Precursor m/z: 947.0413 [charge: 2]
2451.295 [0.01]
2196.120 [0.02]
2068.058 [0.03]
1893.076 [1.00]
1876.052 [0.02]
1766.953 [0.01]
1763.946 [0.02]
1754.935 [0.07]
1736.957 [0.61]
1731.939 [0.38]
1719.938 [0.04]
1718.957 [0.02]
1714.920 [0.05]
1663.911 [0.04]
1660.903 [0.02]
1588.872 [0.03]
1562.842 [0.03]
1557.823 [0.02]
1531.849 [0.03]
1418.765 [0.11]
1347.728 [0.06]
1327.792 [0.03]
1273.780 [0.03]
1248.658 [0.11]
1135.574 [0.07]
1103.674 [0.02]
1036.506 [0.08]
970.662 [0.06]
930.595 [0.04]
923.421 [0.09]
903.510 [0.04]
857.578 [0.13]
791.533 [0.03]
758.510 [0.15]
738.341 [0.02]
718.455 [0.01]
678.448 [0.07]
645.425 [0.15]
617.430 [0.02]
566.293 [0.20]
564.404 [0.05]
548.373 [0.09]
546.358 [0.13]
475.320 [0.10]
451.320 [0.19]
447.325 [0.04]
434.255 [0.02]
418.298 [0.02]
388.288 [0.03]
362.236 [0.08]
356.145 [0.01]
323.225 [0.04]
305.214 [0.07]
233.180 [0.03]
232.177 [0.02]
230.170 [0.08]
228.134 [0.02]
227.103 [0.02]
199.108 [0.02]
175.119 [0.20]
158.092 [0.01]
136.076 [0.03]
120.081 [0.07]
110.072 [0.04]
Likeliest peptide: [+304.2071]-GIAVLVIGQGDLYDR - firm, 99%
Error: -0.6 ppm | Explained intensity: 55% | Protein's organism: Python bivittatus | Order taken from the database: G8-Q9, G10-D11, L12-D14
Fragment ions: immonium Y = 136.076, y1-NH3 = 158.092, y1 = 175.119, intact tag = 305.214, b1 = 362.236, a2 = 447.325, b2 = 475.320, b3 = 546.358, y4 = 566.293, a4 = 617.430, b4 = 645.425, y6 = 738.341, b5 = 758.510, b6 = 857.578, y8 = 923.421, b7 = 970.662, y9 = 1036.506, y10 = 1135.574, y11 = 1248.658, b11 = 1327.792, y12 = 1347.728, y13 = 1418.765, y14 = 1531.849, b14 = 1718.957, precursor = 1893.076

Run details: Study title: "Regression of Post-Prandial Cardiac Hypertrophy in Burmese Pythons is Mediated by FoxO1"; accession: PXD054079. The origin of the sample is Python bivittatus. Sample details: material: heart ventricle tissue; mixed: pooled feeding timepoints (TMT multiplex). The peptides come from proteins digested with trypsin. The experiment used Q Exactive HF-X as its mass spectrometer. Where isotope peaks gave a fragment's charge, it was converted to its singly charged m/z.